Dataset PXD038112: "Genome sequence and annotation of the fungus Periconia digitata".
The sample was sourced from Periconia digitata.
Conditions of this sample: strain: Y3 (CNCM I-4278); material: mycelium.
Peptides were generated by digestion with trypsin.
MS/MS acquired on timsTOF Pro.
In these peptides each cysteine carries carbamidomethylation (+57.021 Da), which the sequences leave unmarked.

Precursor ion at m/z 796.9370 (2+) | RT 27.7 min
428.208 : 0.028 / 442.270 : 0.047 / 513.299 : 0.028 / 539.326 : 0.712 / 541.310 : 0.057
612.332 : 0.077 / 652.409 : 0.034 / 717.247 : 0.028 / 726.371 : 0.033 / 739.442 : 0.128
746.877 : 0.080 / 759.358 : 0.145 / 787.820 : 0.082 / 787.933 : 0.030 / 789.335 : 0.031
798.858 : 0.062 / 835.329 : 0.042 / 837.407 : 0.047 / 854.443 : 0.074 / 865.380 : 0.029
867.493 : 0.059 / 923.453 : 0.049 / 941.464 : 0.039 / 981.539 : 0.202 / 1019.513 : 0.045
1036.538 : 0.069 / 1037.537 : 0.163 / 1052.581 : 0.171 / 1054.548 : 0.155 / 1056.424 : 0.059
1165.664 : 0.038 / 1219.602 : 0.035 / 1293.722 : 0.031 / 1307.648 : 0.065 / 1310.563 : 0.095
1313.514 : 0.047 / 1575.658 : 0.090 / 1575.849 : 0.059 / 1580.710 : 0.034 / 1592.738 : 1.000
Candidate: LDAQLANQSIPPAVR, 99%
Calculated mass: 1591.8682 Da; Backbone bonds with an ion: 9 of 14; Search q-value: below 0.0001; From protein: Uncharacterized protein (PDIGIT_LOCUS217, A0A9W4XNX6); Protein positions: 276-290
Peak annotations:
- 428.208: b4
- 442.270: y4
- 539.326: y5
- 612.332: b6
- 652.409: y6
- 726.371: b7
- 739.442: y7
- 787.933: prec-H2O 2+
- 837.407: b8-NH3
- 854.443: b8
- 867.493: y8
- 923.453: b9-H2O
- 941.464: b9
- 981.539: y9
- 1036.538: b10-H2O
- 1052.581: y10
- 1054.548: b10
- 1165.664: y11
- 1293.722: y12